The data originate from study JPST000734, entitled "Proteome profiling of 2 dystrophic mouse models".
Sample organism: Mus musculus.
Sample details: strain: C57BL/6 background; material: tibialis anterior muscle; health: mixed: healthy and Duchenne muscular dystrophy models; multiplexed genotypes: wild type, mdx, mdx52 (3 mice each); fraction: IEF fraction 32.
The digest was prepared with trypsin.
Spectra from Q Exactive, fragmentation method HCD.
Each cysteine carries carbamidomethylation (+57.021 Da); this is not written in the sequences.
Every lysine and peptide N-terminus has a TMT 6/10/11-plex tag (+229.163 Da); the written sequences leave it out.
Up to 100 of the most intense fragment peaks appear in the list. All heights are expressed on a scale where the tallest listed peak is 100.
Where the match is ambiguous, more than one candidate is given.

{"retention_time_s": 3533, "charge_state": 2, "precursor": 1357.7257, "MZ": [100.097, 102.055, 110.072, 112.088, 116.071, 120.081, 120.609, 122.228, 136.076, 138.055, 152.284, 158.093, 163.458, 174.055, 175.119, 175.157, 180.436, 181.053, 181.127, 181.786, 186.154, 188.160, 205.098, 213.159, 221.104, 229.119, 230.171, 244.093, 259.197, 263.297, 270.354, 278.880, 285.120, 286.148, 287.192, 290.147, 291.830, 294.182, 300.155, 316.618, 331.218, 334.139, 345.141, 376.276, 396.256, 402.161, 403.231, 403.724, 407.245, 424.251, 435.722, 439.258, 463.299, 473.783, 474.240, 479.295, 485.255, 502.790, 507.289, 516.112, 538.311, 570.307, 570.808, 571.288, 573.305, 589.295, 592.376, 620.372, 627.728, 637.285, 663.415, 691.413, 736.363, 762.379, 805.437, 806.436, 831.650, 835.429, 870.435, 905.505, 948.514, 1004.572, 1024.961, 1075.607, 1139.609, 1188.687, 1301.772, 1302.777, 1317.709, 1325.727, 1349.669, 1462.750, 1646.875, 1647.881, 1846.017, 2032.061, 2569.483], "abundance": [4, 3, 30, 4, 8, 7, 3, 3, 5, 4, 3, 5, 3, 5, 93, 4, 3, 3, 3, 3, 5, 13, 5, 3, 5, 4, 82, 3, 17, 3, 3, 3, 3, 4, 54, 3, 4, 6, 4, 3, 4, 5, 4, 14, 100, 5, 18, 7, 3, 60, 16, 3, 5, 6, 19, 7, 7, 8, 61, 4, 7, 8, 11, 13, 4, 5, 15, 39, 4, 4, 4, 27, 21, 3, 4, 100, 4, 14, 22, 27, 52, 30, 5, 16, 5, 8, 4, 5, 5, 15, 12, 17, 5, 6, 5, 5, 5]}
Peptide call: GHM(ox)LADVVAIIGTQDIVFGEIDR, 99%
Formula: C117[13C]4H197N30[15N]O37S
Theoretical neutral mass: 2713.4312 Da
Intensity explained: 77%
Backbone bonds with an ion: 15 of 22
Protein's organism: Mus musculus
Measured neutral mass: 2713.437 Da
Peak identities: 175.119 (y1 +R), 290.147 (y2 +D), 403.231 (y3 +I), 589.295 (y5 +GE), 736.363 (y6 +F), 835.429 (y7 +V), 948.514 (y8 +I), 1349.669 (y12), 1462.750 (y13 +I), 1646.875 (y15 +AI), 287.192 (b1 +G), 424.251 (b2 +H), 571.288 (b3 +M(ox)), 870.435 (b6 +LAD), 1139.609 (b9 +VVA), 158.093 (y1-NH3), 507.289 (b3-CH4SO), 620.372 (b4-CH4SO), 691.413 (b5-CH4SO), 806.436 (b6-CH4SO), 905.505 (b7-CH4SO), 1004.572 (b8-CH4SO), 1075.607 (b9-CH4SO), 1301.772 (b11-CH4SO), 259.197 (a1), 396.256 (a2), 1325.727 (precursor-CH4SO^2), 205.098 (internal-FG), 213.159 (internal-IV), 229.119 (internal-DI), 244.093 (internal-QD), 300.155 (internal-LAD), 334.139 (internal-FGE), 345.141 (internal-TQD), 402.161 (internal-GTQD), 102.055 (imm. E), 110.072 (imm. H), 112.088 (imm. R-NH3), 120.081 (imm. F), 230.171 (whole tag), 1302.777 (b11-CH4SO 13C), 1647.881 (y15 13C)